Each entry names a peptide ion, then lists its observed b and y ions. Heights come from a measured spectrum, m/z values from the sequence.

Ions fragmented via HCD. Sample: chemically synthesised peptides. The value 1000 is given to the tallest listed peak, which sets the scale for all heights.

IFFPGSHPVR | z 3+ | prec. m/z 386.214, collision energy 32
175.119 -- 176 (y1)
254.653 -- 68 (y4^2)
261.160 -- 103 (b2)
274.187 -- 16 (y2)
298.169 -- 53 (y5^2)
326.680 -- 142 (y6^2)
371.240 -- 471 (y3)
375.206 -- 1000 (y7^2)
448.741 -- 53 (y8^2)
508.299 -- 128 (y4)
595.331 -- 131 (y5)
652.353 -- 484 (y6)
749.405 -- 470 (y7)

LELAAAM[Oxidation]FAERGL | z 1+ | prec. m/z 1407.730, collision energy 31
243.134 -- 150 (b2)
345.224 -- 1000 (y3)
498.292 -- 234 (b5)
545.304 -- 242 (y5)
569.329 -- 264 (b6)
692.373 -- 572 (y6)
863.433 -- 206 (b8)
1165.603 -- 351 (y11)
1219.614 -- 213 (b11)
1294.646 -- 281 (y12)

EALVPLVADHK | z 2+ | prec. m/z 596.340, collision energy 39
147.113 -- 79 (y1)
201.087 -- 1000 (b2)
284.172 -- 401 (y2)
314.171 -- 359 (b3)
390.224 -- 58 (y7^2)
399.199 -- 106 (y3)
413.239 -- 12 (b4)
470.236 -- 166 (y4)
569.304 -- 165 (y5)
682.388 -- 93 (y6)
779.441 -- 642 (y7)
878.509 -- 55 (y8)

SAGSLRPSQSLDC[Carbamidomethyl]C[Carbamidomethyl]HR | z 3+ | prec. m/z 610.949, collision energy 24
159.076 -- 209 (b2)
175.119 -- 41 (y1)
216.098 -- 21 (b3)
303.130 -- 23 (b4)
316.623 -- 78 (y4^2)
374.137 -- 57 (y5^2)
430.679 -- 23 (y6^2)
442.733 -- 21 (b9^2)
472.209 -- 27 (y3)
474.195 -- 46 (y7^2)
486.249 -- 40 (b10^2)
542.791 -- 11 (b11^2)
572.315 -- 37 (b6)
630.266 -- 34 (y10^2)
632.239 -- 74 (y4)
708.317 -- 56 (y11^2)
747.266 -- 166 (y5)
760.335 -- 12 (b14^2)
764.859 -- 94 (y12^2)
808.375 -- 79 (y13^2)
828.865 -- 66 (b15^2)
836.886 -- 1000 (y14^2)
860.350 -- 34 (y6)
872.404 -- 41 (y15^2)
884.458 -- 25 (b9)
947.382 -- 50 (y7)
971.490 -- 43 (b10)
1084.575 -- 20 (b11)
1199.601 -- 20 (b12)

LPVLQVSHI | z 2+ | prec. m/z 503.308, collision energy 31
132.102 -- 177 (y1)
211.144 -- 298 (b2)
228.134 -- 9 (y4^2)
269.161 -- 278 (y2)
310.213 -- 216 (b3)
348.706 -- 22 (y6^2)
356.193 -- 265 (y3)
423.297 -- 38 (b4)
437.761 -- 50 (b8^2)
446.766 -- 1000 (y8^2)
455.261 -- 195 (y4)
551.355 -- 30 (b5)
583.320 -- 240 (y5)
650.424 -- 18 (b6)
696.404 -- 846 (y6)
737.456 -- 15 (b7)
795.472 -- 469 (y7)
874.515 -- 32 (b8)
892.525 -- 233 (y8)

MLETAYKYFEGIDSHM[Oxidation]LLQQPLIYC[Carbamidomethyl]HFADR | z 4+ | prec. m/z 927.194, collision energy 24
175.119 -- 430 (y1)
245.132 -- 281 (b2)
484.706 -- 390 (y7^2)
541.248 -- 211 (y8^2)
546.259 -- 180 (b5)
645.310 -- 405 (y5)
646.316 -- 734 (y10^2)
686.673 -- 180 (y16^3)
710.346 -- 244 (y11^2)
715.684 -- 269 (y17^3)
720.344 -- 148 (b18^3)
774.375 -- 187 (y12^2)
805.341 -- 385 (y6)
805.717 -- 234 (b20^3)
810.728 -- 146 (y20^3)
837.417 -- 568 (b7)
838.068 -- 316 (b21^3)
887.459 -- 395 (y14^2)
957.119 -- 375 (y23^3)
960.977 -- 234 (y15^2)
968.404 -- 1000 (y7)
1000.481 -- 466 (b8)
1023.471 -- 444 (b17^2)
1054.172 -- 232 (y25^3)
1080.013 -- 705 (b18^2)
1081.488 -- 628 (y8)
1111.534 -- 390 (y27^3)
1144.042 -- 383 (b19^2)
1147.549 -- 179 (b9)
1177.886 -- 203 (b29^3)
1208.072 -- 765 (b20^2)
1291.625 -- 544 (y10)
1313.140 -- 233 (b22^2)

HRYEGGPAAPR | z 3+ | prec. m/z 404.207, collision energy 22
147.587 -- 33 (b2^2)
175.119 -- 52 (y1)
229.119 -- 25 (b3^2)
256.153 -- 1000 (y5^2)
272.172 -- 166 (y2)
284.664 -- 149 (y6^2)
293.640 -- 190 (b4^2)
294.167 -- 43 (b2)
313.174 -- 18 (y7^2)
322.151 -- 143 (b5^2)
343.209 -- 328 (y3)
350.662 -- 565 (b6^2)
399.188 -- 296 (b7^2)
414.246 -- 656 (y4)
434.707 -- 332 (b8^2)
459.227 -- 27 (y9^2)
470.225 -- 189 (b9^2)
511.299 -- 373 (y5)
537.278 -- 243 (y10^2)
568.320 -- 51 (y6)
586.273 -- 68 (b4)
625.342 -- 164 (y7)
643.295 -- 149 (b5)
700.316 -- 701 (b6)
754.384 -- 26 (y8)